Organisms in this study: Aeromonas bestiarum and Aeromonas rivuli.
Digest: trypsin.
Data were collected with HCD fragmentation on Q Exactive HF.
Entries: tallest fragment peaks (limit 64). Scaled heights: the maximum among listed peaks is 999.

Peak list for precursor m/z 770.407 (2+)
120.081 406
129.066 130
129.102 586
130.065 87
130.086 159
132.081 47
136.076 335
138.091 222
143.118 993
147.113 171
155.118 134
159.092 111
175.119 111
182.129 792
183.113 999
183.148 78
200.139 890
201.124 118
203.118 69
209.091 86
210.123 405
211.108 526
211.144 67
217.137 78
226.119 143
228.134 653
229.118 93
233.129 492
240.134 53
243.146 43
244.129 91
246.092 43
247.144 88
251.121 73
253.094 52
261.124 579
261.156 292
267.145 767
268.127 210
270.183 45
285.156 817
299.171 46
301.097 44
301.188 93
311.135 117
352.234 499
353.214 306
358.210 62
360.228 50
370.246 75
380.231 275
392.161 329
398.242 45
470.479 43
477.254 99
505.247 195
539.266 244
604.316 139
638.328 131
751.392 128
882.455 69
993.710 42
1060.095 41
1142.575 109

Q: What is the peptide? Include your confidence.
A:
1. QVGIPYMIVFMNK: 0.99

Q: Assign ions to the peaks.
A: a2 200.139 | b3 285.156 | b3-H2O 267.145 | b2 228.134 | y1-H2O 129.102 | int(PY) 261.124 | b2-NH3 211.108 | int(PY-CO) 233.129 | imm(F) 120.081 | b2-H2O 210.123 | imm(Y) 136.076 | int(PYM) 392.161 | y2 261.156 | b4-H2O 380.231 | y4 539.266 | b3-NH3 268.127 | int(IPYM) 505.247 | y1 147.113 | y1-NH3 130.086 | int(PYMIV) 604.316 | y5 638.328 | y9 1142.575 | y2-NH3 244.129 | int(VF) 247.144 | int(IP-CO) 183.148 | a4 370.246 | y7 882.455 | int(IP) 211.144 | int(IVF) 360.228 | int(VGI) 270.183 | b4 398.242 | int(MN) 246.092 | y2-H2O 243.146

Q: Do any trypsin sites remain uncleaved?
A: It has none.